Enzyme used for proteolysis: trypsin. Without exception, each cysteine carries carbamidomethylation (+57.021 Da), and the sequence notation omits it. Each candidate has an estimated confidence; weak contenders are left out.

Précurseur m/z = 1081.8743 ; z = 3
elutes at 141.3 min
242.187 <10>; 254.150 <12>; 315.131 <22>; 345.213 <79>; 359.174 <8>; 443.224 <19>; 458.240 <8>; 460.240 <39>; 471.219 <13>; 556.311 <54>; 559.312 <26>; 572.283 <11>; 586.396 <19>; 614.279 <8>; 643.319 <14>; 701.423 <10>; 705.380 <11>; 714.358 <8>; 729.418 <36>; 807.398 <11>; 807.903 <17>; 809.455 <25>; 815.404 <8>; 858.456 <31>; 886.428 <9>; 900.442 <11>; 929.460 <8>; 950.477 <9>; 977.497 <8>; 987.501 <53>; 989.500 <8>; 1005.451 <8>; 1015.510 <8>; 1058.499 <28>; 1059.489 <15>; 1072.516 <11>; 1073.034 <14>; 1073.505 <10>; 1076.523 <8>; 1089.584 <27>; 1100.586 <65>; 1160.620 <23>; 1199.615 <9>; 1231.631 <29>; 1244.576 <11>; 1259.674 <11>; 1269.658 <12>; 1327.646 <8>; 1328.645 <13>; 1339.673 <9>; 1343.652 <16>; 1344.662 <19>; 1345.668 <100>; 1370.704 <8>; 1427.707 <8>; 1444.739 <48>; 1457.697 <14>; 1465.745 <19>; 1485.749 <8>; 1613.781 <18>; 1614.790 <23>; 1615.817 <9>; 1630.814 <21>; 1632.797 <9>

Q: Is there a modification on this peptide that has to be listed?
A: The answer is no.

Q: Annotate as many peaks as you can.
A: 1345.67 -> y12 | 345.21 -> y3 | 1100.59 -> y10 | 556.31 -> b5 | 987.50 -> y9 | 1444.74 -> y13 | 460.24 -> y4 | 729.42 -> y7 | 858.46 -> y8 | 1231.63 -> y11 | 559.31 -> y5 | 809.46 -> b8 | 1614.79 -> b16 M+1 | 315.13 -> internal NAE | 1630.81 -> y14 | 443.22 -> internal KNAE | 1344.66 -> y25++ | 1613.78 -> b16 | 807.90 -> b16++ M+1 | 1328.65 -> y12-NH3 | 1269.66 -> b13 | 254.15 -> internal PGV | 900.44 -> b17++ | 1072.52 -> b20++ | 572.28 -> internal PGVGFN | 807.40 -> b16++ | 242.19 -> b2 | 1427.71 -> y13-NH3 | 1327.65 -> y12-H2O | 458.24 -> internal VNML | 714.36 -> y13-NH3++ | 1370.70 -> b14 | 359.17 -> internal NML

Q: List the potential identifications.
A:
1) LKNAEPGVGFNAATNEWVNMLEEGIVDPTK, probability 99%

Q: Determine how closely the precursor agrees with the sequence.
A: The theoretical value, m/z 1081.8712, yields a relative error of +2.9 ppm.

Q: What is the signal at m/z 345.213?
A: m/z 345.213 represents y3, namely the last 3 residues (PTK), charge 1+.